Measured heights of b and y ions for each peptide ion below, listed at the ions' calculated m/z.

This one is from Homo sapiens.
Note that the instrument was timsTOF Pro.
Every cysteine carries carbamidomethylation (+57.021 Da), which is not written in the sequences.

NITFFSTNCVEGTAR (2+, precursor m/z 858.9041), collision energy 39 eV
329.182	68 b3
404.225	63 y4
476.250	53 b4
533.268	100 y5
623.319	34 b5
792.367	35 y7
906.410	25 y8
1007.457	29 y9
1094.490	48 y10
1184.541	33 b10
1241.558	45 y11
1388.626	26 y12

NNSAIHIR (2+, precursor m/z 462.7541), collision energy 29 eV
288.203	40 y2
316.125	21 b3
425.262	96 y3
500.246	31 b5
538.346	26 y4
609.383	100 y5
637.305	26 b6
696.415	36 y6
750.389	30 b7
810.458	4 y7

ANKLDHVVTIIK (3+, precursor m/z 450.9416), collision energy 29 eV
260.197	28 y2
340.180	35 b6++
389.714	65 b7++
427.266	23 b4
439.248	49 b8++
462.779	36 y8++
474.329	47 y4
489.772	26 b9++
519.321	57 y9++
542.293	24 b5
573.397	100 y5
583.369	46 y10++
672.465	31 y6
679.352	92 b6
778.421	48 b7
809.524	38 y7
877.489	39 b8
924.551	23 y8
978.537	22 b9
1037.635	10 y9
1091.621	24 b10